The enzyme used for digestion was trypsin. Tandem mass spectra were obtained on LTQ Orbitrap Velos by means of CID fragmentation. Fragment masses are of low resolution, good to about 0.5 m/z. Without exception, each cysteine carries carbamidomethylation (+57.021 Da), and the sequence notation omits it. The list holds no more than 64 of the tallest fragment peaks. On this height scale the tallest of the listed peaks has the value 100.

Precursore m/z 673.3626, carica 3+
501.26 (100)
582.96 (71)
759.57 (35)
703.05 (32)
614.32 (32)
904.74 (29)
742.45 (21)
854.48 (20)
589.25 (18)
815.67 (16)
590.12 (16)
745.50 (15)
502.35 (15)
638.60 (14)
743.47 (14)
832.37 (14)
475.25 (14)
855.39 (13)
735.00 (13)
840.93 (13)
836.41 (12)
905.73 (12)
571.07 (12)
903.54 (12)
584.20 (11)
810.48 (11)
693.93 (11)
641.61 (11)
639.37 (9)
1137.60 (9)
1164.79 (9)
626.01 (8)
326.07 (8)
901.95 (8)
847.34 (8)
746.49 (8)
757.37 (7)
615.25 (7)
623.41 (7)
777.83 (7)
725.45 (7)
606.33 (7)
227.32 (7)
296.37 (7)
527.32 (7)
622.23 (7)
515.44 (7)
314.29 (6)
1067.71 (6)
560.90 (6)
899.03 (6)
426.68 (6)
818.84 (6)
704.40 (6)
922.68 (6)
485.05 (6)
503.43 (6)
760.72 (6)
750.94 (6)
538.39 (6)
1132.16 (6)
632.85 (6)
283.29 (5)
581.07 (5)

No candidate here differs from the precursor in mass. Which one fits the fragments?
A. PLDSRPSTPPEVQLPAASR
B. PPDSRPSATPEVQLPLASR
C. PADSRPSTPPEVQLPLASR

A

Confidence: 99%
Assignments:
- y5, 501.26
- y11 2+, 582.96
- b14 2+, 759.57
- b13 2+, 703.05
- y6, 614.32
- y17 2+, 904.74
- y7, 742.45
- b8, 854.48
- b11 2+, 589.25
- y5 13C, 502.35
- b8 13C, 855.39
- b8-H2O, 836.41
- b13-H2O 2+, 693.93
- y11, 1164.79
- b3, 326.07
- y6 13C, 615.25
- y10, 1067.71
- b18 2+, 922.68